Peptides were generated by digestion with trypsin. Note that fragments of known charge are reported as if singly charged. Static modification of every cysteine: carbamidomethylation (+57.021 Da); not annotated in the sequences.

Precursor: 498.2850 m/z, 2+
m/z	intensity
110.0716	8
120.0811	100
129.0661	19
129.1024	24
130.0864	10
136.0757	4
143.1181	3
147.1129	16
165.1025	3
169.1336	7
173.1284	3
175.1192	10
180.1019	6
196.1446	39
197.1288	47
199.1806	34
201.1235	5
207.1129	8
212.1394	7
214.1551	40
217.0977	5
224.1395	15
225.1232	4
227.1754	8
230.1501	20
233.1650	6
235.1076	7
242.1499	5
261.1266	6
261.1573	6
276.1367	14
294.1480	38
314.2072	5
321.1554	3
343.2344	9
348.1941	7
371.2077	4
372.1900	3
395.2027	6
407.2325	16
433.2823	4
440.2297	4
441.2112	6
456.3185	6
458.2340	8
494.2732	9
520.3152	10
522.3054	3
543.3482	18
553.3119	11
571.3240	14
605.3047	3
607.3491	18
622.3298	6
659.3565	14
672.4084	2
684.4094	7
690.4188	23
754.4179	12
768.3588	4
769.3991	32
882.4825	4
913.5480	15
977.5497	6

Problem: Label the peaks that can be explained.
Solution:
ion	m/z
y1	147.1129
y2	294.1480
y3	407.2325
y4	520.3152
y5	607.3491
y6	754.4179
b2	242.1499
y1-18	129.1024
y1-17	130.0864
y2-64	230.1501
y2-18	276.1367
y3-64	343.2344
y4-64	456.3185
y5-64	543.3482
y6-64	690.4188
b2-18	224.1395
b2-17	225.1232
b3-18	371.2077
b3-17	372.1900
b5-18	571.3240
b6-18	684.4094
a2	214.1551
int SLI	314.2072
int IFS	348.1941
Imm-F	120.0811

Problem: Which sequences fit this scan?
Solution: QIFSLIM(ox)K
Match confidence: high, 99%

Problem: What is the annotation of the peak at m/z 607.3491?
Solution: m/z 607.3491 corresponds to y5, i.e. the last 5 residues (SLIMK), charge 1+.

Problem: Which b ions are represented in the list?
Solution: b2.

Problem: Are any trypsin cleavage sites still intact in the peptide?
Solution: Missed cleavages: none.